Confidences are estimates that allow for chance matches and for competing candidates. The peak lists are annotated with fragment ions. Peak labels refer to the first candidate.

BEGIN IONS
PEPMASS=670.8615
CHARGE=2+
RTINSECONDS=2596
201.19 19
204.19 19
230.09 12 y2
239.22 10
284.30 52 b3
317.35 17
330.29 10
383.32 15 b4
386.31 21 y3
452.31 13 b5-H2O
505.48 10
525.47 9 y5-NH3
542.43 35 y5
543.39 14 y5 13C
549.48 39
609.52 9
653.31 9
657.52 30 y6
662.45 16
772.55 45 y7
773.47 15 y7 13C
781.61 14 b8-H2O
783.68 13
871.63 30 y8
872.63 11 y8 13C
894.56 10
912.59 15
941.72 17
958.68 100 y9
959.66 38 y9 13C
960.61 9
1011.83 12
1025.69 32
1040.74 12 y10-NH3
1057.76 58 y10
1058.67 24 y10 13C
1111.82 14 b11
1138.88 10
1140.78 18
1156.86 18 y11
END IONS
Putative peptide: AIVVSVDDGVRPN - confident
Formula: C57H97N17O20
Mass error: -0.8 ppm
Explained intensity: 66%
Backbone bonds with an ion: 9 of 12
Precursor neutral mass: 1339.708 Da

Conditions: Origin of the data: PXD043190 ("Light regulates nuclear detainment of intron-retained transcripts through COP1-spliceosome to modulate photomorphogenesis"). Taxon: Arabidopsis thaliana. Sample details: genotype: DCS4 overexpression (Flag tag); treatment: immunoprecipitation bait DCS4 (Flag tag). Enzyme used for proteolysis: trypsin. Tandem mass spectra were obtained on Orbitrap Fusion by means of HCD fragmentation. Fragment tolerance: 0.5 m/z.